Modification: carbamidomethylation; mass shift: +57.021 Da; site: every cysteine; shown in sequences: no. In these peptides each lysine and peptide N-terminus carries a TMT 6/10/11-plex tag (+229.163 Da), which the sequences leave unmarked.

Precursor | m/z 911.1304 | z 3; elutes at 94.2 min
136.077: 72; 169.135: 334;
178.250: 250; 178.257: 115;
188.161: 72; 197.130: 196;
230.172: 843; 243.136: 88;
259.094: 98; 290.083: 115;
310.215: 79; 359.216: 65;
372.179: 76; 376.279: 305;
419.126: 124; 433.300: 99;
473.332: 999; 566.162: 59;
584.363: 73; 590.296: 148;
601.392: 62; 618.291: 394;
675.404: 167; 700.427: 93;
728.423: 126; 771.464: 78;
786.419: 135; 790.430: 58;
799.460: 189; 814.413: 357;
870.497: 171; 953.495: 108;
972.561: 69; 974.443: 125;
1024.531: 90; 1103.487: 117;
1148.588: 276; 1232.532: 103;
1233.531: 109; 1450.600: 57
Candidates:
1) NNCPVCEEM[+15.9949]APVLEELQPK, 0.99
Chemical formula: C110[13C]8H193N27[15N]2O38S3
Bonds covered: 10 of 18
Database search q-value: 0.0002
From protein: Thioredoxin domain protein (Dhaf_0850, B8FX27)
Location: 29-47
Precursor neutral mass: 2730.369 Da
Identified fragments:
230.172  cleaved tag
310.215  PVL internal
372.179  LEE internal
376.279  y1
419.126  CEE internal
473.332  y2
566.162  CEEM[+15.9949] internal
584.363  y3-NH3
590.296  a3
601.392  y3
618.291  b3
786.419  a5
814.413  b5
972.561  y6
974.443  b6
1103.487  b7
1232.532  b8
1233.531  b8 M+1
1450.600  b10

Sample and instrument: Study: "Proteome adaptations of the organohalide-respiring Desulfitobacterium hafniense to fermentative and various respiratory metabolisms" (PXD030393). The specimen is from Desulfitobacterium hafniense DCB-2. Sample details: strain: DCB-2; material: cells; extract: OFF-Gel peptide fraction; fraction: 01. The proteins had been digested by trypsin. These are HCD spectra acquired on Orbitrap Fusion Lumos.